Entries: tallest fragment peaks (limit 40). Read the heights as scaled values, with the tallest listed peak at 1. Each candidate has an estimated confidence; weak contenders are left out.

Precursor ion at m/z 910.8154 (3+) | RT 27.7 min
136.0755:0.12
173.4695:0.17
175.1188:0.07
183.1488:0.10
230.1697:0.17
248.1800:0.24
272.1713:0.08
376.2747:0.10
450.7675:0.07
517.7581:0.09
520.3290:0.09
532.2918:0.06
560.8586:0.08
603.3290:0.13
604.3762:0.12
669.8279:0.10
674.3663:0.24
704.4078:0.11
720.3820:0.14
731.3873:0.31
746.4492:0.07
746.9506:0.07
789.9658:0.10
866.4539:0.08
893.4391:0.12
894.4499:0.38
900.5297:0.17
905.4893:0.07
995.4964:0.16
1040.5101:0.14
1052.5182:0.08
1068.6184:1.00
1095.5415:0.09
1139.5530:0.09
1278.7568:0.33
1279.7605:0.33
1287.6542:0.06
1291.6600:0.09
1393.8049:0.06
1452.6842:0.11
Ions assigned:
- y1, 175.1188
- y2, 272.1713
- y6, 704.4078
- y8, 900.5297
- y8²⁺, 450.7675
- y10, 1068.6184
- y12, 1278.7568
- b3, 532.2918
- b4, 603.3290
- b5, 674.3663
- b6, 731.3873
- b7, 894.4499
- b8, 995.4964
- b9, 1052.5182
- b10, 1139.5530
- b13, 1452.6842
- a7, 866.4539
- imm. Y, 136.0755
- whole tag, 230.1697
- y12 M+1, 1279.7605
Call: [+229.1629]-SSQAAGYTGSQANPLPAPVFATIPR (99%)
Intensity explained: 66% | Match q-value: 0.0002 | From protein: Putative phosphoinositide binding protein (CTHT_0036770, G0S7L6) | Observed mass: 2729.424 Da | Order not shown by the fragments: S1-Q3, Q11-N13, P14-L15, P16-A17, P18-V19, F20-I23

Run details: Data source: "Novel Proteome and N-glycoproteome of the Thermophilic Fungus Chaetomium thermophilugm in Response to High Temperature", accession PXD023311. Sample source (organism): Thermochaetoides thermophila. Recorded for this sample: strain: CGMCC 3.17990; material: mycelium; medium: CCM medium; time: 3 days growth; temperature: 30, 50 and 55 °C mixed in one TMT set; fraction: 9. Protein cleavage by trypsin. Recorded with HCD fragmentation (instrument: Q Exactive Plus).